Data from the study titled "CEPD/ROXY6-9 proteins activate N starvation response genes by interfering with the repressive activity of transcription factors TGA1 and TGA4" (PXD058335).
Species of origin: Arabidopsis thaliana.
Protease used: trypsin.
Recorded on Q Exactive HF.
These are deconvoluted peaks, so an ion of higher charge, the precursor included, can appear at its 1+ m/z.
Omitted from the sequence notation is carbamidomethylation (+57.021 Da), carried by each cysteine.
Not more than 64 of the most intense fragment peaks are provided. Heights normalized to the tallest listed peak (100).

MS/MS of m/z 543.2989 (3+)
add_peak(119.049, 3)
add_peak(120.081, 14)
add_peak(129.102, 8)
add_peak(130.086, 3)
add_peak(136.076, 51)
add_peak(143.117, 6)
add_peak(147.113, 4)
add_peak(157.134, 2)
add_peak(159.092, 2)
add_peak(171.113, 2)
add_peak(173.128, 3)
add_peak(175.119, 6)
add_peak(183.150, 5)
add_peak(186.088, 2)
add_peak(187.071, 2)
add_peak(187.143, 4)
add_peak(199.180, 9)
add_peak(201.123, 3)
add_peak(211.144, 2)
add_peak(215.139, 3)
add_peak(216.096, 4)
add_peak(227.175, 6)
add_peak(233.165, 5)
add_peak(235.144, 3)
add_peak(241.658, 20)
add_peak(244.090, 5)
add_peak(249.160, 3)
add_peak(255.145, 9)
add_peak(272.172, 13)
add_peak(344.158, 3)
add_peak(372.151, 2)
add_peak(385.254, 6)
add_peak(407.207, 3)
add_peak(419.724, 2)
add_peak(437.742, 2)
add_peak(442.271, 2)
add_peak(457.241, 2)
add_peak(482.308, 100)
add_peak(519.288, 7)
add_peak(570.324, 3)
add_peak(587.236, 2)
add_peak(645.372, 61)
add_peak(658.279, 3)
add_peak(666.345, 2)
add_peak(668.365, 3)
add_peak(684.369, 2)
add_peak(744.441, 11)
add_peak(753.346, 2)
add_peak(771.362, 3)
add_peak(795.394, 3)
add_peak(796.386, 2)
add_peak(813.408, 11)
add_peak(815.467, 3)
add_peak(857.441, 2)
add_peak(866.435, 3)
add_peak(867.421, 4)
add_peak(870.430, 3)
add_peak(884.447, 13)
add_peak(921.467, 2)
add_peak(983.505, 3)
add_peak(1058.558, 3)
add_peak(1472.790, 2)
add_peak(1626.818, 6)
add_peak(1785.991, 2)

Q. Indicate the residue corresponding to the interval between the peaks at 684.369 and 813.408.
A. The spacing comes out at 129.039. That corresponds to glutamate (E), residue mass 129.043.

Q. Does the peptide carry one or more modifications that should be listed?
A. No modifications to list.

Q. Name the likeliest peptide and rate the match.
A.
- ILSQQGGEAVYPLPR | confident, 99%

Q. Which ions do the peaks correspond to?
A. 136.076 [immonium Y], 143.117 [internal AV-CO], 171.113 [internal AV], 173.128 [internal LS-CO], 175.119 [y1+], 183.150 [internal PL-CO], 186.088 [internal QG], 187.071 [internal GE], 199.180 [a2+], 201.123 [internal LS], 211.144 [internal PL], 216.096 [internal SQ], 227.175 [b2+], 241.658 [y4++], 244.090 [internal GGE], 255.145 [y2-NH3+], 272.172 [y2+], 344.158 [internal SQQ], 372.151 [internal QGGE], 385.254 [y3+], 442.271 [b4+], 457.241 [internal LSQQ], 482.308 [y4+], 570.324 [b5+], 645.372 [y5+], 684.369 [b7+], 744.441 [y6+], 795.394 [b8-H2O+], 796.386 [b8-NH3+], 813.408 [b8+], 815.467 [y7+], 866.435 [b9-H2O+], 867.421 [b9-NH3+], 884.447 [b9+], 983.505 [b10+], 1058.558 [y10+]